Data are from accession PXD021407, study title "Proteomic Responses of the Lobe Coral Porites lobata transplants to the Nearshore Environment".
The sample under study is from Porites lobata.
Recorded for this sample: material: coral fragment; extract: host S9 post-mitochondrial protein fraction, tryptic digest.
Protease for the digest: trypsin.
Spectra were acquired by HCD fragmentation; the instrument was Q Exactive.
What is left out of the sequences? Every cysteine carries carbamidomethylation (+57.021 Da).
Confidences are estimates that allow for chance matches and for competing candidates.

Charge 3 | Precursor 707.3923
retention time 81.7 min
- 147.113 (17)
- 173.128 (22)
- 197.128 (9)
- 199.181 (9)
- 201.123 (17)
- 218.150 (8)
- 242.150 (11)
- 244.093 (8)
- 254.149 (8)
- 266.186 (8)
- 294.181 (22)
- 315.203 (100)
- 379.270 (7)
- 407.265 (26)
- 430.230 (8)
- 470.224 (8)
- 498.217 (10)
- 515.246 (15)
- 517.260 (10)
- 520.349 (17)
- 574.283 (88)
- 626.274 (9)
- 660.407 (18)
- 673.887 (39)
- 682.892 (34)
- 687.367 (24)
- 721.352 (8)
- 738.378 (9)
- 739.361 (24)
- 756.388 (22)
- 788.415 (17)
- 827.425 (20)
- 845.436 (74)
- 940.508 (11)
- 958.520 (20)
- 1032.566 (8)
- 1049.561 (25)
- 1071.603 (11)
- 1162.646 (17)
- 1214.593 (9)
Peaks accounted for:
147.11: y(1)
218.15: y(2)
315.20: y(3)
430.23: y(4)
517.26: y(5)
574.28: y(6)
687.37: y(7)
788.42: y(8)
845.44: y(9)
958.52: y(10)
1071.60: y(11)
682.89: y(14)(2+)
515.25: b(5)
756.39: b(7)
1049.56: b(10)
1162.65: b(11)
201.12: y(2)-NH3
827.43: y(9)-H2O
940.51: y(10)-H2O
673.89: y(14)-H2O(2+)
498.22: b(5)-NH3
626.27: b(6)-NH3
738.38: b(7)-H2O
739.36: b(7)-NH3
197.13: PV internal
242.15: LQ internal
244.09: EN internal
294.18: PPV internal
407.27: LPPV internal
520.35: PPVLL internal
Candidates, best first:
1. GTENLQLPPVLLGTLGSDPAK - very strong
Calculated monoisotopic mass: 2119.1525 Da; Explained intensity: 87%; Bond coverage: 13 of 20; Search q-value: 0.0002; Residues whose order the peaks leave open: G1-L5, Q6-L7, P8-V10